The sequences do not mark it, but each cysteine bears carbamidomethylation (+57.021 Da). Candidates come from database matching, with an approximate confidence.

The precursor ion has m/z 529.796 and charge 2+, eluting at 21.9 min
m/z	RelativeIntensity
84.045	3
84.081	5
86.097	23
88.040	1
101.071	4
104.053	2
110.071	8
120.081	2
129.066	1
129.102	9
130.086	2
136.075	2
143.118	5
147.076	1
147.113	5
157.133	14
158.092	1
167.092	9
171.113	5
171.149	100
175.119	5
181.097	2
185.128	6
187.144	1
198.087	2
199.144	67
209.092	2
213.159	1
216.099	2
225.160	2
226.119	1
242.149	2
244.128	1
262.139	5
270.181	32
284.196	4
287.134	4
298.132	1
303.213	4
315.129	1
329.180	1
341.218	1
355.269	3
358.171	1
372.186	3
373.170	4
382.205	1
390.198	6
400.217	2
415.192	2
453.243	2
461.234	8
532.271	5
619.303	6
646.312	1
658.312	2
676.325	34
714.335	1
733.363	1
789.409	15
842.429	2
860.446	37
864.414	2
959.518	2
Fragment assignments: 84.045 = immonium Q-NH3; 84.081 = immonium K-NH3; 86.097 = immonium L/I; 88.040 = immonium D; 101.071 = immonium Q; 129.102 = y1-H2O; 130.086 = y1-NH3; 143.118 = internal VA-CO; 147.113 = y1; 157.133 = internal AL-CO; 171.113 = internal VA; 171.149 = a2; 185.128 = internal AL; 198.087 = internal GSA-H2O; 199.144 = b2; 216.099 = internal GSA; 242.149 = internal ALG; 244.128 = y2-H2O; 262.139 = y2; 270.181 = b3; 284.196 = internal VAL; 287.134 = internal GSAA; 315.129 = internal AQD; 329.180 = internal ALGS; 341.218 = internal VALG; 358.171 = internal SAAQ; 372.186 = y3-H2O; 373.170 = y3-NH3; 390.198 = y3; 461.234 = y4; 532.271 = y5; 619.303 = y6; 658.312 = y7-H2O; 676.325 = y7; 789.409 = y8; 842.429 = y9-H2O; 860.446 = y9; 959.518 = y10
Top candidate: VVALGSAAQDK
Match confidence: very high, 99%
Calculated mass: 1057.5768 Da; Bond coverage: 10 of 10; Protein match: Aldehyde reductase Ahr (ahr, P27250); Position in protein: 69-79; Neutral mass: 1057.577 Da; Residues the ladder does not order: none

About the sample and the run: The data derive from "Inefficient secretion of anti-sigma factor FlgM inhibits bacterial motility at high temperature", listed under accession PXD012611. The analysed material came from Escherichia coli. The sample: run type: fraction series; material: cells; pool: peptides of all growth temperatures (37°C and 42°C); extract: high pH reversed-phase peptide fraction. The digesting enzyme was trypsin. The instrument in this experiment was Q Exactive.